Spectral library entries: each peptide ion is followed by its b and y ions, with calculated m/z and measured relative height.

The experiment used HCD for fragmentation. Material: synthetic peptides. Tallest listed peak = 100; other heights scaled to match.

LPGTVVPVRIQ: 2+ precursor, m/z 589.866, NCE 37
147.076;2 y1
211.144;5 b2
260.160;1 y2
268.166;3 b3
306.695;3 y5^2
369.213;3 b4
416.262;2 y3
460.290;1 b9^2
468.282;2 b5
515.330;2 y4
533.324;3 y10^2
567.350;1 b6
612.383;100 y5
711.451;44 y6
810.520;23 y7
911.567;12 y8
919.572;1 b9
968.589;42 y9
1065.641;9 y10

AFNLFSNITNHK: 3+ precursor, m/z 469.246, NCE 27
147.113;5 y1
219.113;47 b2
284.172;14 y2
333.156;24 b3
398.215;14 y3
407.214;17 y7^2
446.240;5 b4
480.749;56 y8^2
499.262;45 y4
537.291;38 y9^2
594.312;58 y10^2
612.346;26 y5
667.846;14 y11^2
726.389;27 y6
813.421;94 y7
960.490;100 y8

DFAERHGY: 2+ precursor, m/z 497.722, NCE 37
182.081;10 y1
239.103;9 y2
263.103;19 b2
266.635;1 y4^2
331.156;1 y5^2
334.140;3 b3
366.675;10 y6^2
376.162;14 y3
378.675;4 b6^2
407.186;3 b7^2
440.209;8 y7^2
532.263;17 y4
619.283;11 b5
661.305;31 y5
732.342;100 y6
756.342;2 b6
813.364;1 b7
879.411;3 y7

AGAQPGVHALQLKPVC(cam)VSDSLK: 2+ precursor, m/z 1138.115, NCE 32
147.113;11 y1
200.103;25 b3
328.162;27 b4
347.229;21 y3
462.256;22 y4
482.236;7 b6
549.288;36 y5
581.304;16 b7
648.356;10 y6
718.363;28 b8
789.400;27 b9
808.387;21 y7
847.967;23 y15^2
902.484;27 b10
965.004;10 b19^2
974.538;81 y18^2
1004.508;100 y9
1030.543;31 b11
1065.062;11 b21^2
1074.086;9 y20^2
1132.603;25 y10
1143.627;33 b12
1245.687;13 y11
1271.722;27 b13
1373.746;9 y12
1486.830;17 y13
1557.867;14 y14
1694.926;17 y15
1726.942;5 b17
1948.068;7 y18

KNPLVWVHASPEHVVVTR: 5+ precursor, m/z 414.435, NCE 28
175.119;79 y1
276.167;4 y2
340.198;71 b3
355.719;28 y6^2
375.235;26 y3
411.223;100 y11^3
444.246;37 y12^3
453.282;79 b4
468.767;31 y8^2
474.303;96 y4
506.272;77 y13^3
512.283;28 y9^2
539.295;100 y14^3
547.801;36 y10^2
552.350;7 b5
573.372;50 y5
616.331;75 y11^2
665.865;28 y12^2
710.431;7 y6
936.526;9 y8
1023.558;14 y9
1094.595;10 y10

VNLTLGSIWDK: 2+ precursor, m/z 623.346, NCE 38
147.113;13 y1
214.119;100 b2
262.140;26 y2
327.203;11 b3
428.250;4 b4
448.219;62 y3
541.334;1 b5
561.303;11 y4
648.335;9 y5
705.357;45 y6
818.441;33 y7
919.488;34 y8
1032.572;14 y9
1146.615;5 y10

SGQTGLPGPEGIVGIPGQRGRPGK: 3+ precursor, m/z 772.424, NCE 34
145.061;4 b2
147.113;2 y1
204.134;1 y2
273.119;5 b3
301.187;3 y3
374.167;2 b4
431.188;4 b5
476.775;1 y9^2
514.310;2 y5
544.273;3 b6
561.828;2 y11^2
611.362;3 y12^2
641.325;2 b7
696.415;9 y14^2
698.347;1 b8
760.936;2 y15^2
809.463;8 y16^2
837.974;8 y17^2
886.500;100 y18^2
943.042;3 y19^2
952.544;3 y9
971.553;9 y20^2
1022.077;6 y21^2
1122.649;3 y11

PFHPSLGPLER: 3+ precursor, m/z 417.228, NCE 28
175.119;23 y1
257.653;83 y4^2
283.640;52 b5^2
286.164;33 y5^2
304.162;11 y2
368.692;17 b7^2
382.187;47 b3
434.748;32 y8^2
514.298;62 y4
566.272;30 b5
571.320;100 y5
576.812;6 y10^2
679.356;6 b6
684.404;40 y6
736.378;19 b7
771.436;18 y7
868.489;13 y8

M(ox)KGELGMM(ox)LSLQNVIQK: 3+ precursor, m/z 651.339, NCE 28
147.113;48 y1
244.166;12 y4^2
275.171;29 y2
276.138;6 b2
382.177;16 b7^2
388.255;42 y3
421.758;6 y7^2
455.695;73 b8^2
462.202;7 b4
487.324;5 y4
555.753;16 b10^2
575.286;17 b5
595.334;7 y10^2
601.367;43 y5
632.307;29 b6
729.425;70 y6
763.348;64 b7
782.880;19 b14^2
842.509;68 y7
903.452;14 b16^2
910.383;40 b8
929.541;100 y8
1042.625;41 y9

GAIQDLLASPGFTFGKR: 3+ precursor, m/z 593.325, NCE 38
129.066;6 b2
175.119;32 y1
242.150;32 b3
254.156;5 y4^2
303.214;3 y2
304.679;3 y5^2
360.235;15 y3
370.208;2 b4
378.214;5 y6^2
406.724;6 y7^2
455.251;72 y8^2
485.235;4 b5
498.767;22 y9^2
507.304;22 y4
534.285;4 y10^2
590.827;3 y11^2
598.320;3 b6
608.352;37 y5
647.369;1 y12^2
711.404;1 b7
755.420;18 y6
812.441;41 y7
909.494;100 y8
966.525;1 b10
996.526;46 y9
1067.563;47 y10
1180.647;11 y11
1293.731;2 y12
1408.758;1 y13